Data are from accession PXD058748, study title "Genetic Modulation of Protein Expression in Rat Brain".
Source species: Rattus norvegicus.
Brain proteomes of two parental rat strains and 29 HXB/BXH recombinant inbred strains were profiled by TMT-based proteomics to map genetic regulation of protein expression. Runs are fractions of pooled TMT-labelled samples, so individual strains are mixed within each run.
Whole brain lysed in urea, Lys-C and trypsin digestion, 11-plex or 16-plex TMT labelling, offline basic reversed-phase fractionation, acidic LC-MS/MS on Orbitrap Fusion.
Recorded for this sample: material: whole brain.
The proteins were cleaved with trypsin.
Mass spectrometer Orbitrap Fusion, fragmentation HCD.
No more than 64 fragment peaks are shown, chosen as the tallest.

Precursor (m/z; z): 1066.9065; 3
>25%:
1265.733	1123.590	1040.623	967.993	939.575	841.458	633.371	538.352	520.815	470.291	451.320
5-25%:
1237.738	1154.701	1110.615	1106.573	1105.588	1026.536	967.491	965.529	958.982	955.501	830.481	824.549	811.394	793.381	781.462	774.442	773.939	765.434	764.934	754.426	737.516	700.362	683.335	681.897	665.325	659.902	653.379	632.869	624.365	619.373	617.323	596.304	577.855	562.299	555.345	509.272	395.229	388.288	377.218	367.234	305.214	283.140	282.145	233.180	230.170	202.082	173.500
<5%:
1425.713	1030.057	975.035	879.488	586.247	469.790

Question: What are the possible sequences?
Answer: (tmtpro)-K(tmtpro)SDTPQPPSLNSSQPANSTDSK(tmtpro) (high)

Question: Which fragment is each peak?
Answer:
  202.082 internal NS
  282.145 internal PPS
  283.140 internal PAN
  305.214 whole tag
  395.229 internal PPSL
  451.320 y(1)
  470.291 b(3) 2+
  509.272 internal PPSLN
  520.815 b(4) 2+
  538.352 y(2)
  562.299 y(8) 2+
  586.247 internal PANSTD
  596.304 internal PPSLNS
  617.323 y(9)-H2O 2+
  624.365 b(6)-H2O 2+
  633.371 b(6) 2+
  653.379 y(3)
  681.897 b(7) 2+
  737.516 b(1)
  754.426 y(4)
  764.934 b(9)-H2O 2+
  765.434 b(9)-H2O 2+ iso1
  773.939 b(9) 2+
  774.442 b(9) 2+ iso1
  824.549 b(2)
  830.481 b(10) 2+
  841.458 y(5)
  939.575 b(3)
  955.501 y(6)
  958.982 y(16)-NH3 2+
  965.529 b(13)-H2O 2+
  967.491 y(16) 2+
  967.993 y(16) 2+ iso1
  1026.536 y(7)
  1030.057 b(14)-NH3 2+
  1040.623 b(4)
  1105.588 y(8)-H2O
  1106.573 y(8)-NH3
  1123.590 y(8)
  1237.738 a(6)
  1265.733 b(6)
  1425.713 y(11)